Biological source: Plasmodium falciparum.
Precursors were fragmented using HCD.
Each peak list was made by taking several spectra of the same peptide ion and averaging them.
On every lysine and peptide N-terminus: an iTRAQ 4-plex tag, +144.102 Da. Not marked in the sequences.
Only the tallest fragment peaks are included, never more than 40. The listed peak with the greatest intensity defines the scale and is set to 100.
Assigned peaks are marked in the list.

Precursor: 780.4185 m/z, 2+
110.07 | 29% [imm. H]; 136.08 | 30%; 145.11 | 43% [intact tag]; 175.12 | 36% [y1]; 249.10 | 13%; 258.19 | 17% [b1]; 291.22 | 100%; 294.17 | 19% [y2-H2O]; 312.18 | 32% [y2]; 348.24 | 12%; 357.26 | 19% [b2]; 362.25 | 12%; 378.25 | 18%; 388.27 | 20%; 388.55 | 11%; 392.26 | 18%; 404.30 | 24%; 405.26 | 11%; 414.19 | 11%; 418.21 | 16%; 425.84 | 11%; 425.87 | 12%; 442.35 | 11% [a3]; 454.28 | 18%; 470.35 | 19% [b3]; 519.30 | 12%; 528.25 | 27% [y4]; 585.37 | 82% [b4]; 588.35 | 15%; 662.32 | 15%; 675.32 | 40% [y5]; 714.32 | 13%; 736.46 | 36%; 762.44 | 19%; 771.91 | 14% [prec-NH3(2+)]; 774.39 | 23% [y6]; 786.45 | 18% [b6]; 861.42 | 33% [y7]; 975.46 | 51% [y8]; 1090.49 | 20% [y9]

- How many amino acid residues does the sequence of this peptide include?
  A total of 12 residues.

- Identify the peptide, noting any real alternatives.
  IVLDNSVFSEHR, firm, 99%